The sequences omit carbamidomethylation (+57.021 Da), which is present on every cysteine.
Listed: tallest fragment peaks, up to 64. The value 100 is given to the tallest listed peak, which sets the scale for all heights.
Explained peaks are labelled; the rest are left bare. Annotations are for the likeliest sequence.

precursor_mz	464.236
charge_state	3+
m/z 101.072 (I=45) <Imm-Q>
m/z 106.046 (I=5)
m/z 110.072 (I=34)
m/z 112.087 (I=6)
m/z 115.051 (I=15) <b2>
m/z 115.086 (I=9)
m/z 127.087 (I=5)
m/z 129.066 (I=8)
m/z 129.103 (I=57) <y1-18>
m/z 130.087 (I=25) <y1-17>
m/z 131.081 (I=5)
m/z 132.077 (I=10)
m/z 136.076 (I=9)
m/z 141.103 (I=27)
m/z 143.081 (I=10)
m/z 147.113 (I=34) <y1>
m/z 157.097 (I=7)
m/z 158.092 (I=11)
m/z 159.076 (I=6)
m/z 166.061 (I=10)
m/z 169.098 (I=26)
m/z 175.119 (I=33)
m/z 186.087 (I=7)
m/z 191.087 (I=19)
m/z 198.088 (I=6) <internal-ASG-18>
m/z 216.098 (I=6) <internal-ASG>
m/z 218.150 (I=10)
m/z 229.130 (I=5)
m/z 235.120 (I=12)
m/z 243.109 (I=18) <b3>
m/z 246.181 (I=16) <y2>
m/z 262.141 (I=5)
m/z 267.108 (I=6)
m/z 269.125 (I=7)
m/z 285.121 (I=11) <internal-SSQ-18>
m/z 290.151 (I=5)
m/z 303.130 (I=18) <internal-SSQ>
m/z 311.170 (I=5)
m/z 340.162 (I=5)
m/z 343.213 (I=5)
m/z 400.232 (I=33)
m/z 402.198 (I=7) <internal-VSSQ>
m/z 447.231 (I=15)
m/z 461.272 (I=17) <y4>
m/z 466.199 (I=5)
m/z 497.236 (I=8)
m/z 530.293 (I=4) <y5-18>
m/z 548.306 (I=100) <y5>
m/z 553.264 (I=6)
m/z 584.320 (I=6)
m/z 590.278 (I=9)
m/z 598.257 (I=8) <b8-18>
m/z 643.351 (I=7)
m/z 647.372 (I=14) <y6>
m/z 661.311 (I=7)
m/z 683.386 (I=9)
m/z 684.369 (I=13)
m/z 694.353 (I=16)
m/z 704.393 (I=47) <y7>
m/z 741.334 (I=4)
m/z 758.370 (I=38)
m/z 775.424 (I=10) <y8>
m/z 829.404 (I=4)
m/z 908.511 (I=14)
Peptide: GGQAASGSAGVSSQVK, confident, 99%
Monoisotopic mass: 1389.6848 Da
Intensity explained: 47%
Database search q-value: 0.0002
Order not fixed by the main ion series: A4-S8, S13-Q14

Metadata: This sample is of Streptomyces rimosus subsp. rimosus origin. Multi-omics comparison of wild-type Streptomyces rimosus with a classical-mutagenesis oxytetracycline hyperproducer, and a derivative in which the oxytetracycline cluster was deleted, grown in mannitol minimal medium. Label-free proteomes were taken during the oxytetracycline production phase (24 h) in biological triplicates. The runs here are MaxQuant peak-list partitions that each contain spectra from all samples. Conditions of this sample: material: cells. Digestion protease: trypsin. Run on Q Exactive HF. Fragment m/z values are singly charged equivalents where a charge could be assigned, and as recorded otherwise.